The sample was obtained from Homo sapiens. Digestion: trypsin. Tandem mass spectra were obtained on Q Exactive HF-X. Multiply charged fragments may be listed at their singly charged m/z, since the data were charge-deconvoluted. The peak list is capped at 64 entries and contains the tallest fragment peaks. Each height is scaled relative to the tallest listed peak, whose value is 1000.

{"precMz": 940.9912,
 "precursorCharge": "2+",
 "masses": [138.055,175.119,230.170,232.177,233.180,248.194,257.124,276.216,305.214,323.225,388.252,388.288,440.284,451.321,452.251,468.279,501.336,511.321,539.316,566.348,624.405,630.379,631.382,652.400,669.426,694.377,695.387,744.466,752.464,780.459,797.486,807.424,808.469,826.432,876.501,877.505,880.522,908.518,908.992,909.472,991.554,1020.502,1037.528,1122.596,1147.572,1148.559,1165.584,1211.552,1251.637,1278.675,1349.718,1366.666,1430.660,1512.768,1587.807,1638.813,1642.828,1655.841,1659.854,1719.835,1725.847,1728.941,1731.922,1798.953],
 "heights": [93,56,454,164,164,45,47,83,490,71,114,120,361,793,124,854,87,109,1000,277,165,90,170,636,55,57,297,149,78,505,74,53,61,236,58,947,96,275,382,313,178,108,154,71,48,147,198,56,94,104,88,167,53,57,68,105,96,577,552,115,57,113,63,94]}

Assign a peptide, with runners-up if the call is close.
(+304.21)-YAIQQM(+15.99)MEDK(+304.21), 0.98

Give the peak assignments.
y1 = 451.321; y2 = 566.348; y3 = 695.387; y4 = 826.432; b1 = 468.279; b2 = 539.316; b3 = 652.400; b4 = 780.459; b5 = 908.518; b9 = 1430.660; y5-CH4SO = 909.472; y6-CH4SO = 1037.528; y7-CH4SO = 1165.584; y8-CH4SO = 1278.675; b6-CH4SO = 991.554; b7-CH4SO = 1122.596; b8-CH4SO = 1251.637; b9-CH4SO = 1366.666; a1 = 440.284; a2 = 511.321; a3 = 624.405; a4 = 752.464; a5 = 880.522; prec-CH4SO++ = 908.992; internal-QQ = 257.124; intact tag = 305.214

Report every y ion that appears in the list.
y1, y2, y3 and y4.

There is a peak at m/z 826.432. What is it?
Ion y4 is the peak at m/z 826.432: the last 4 residues (MEDK), charge 1+.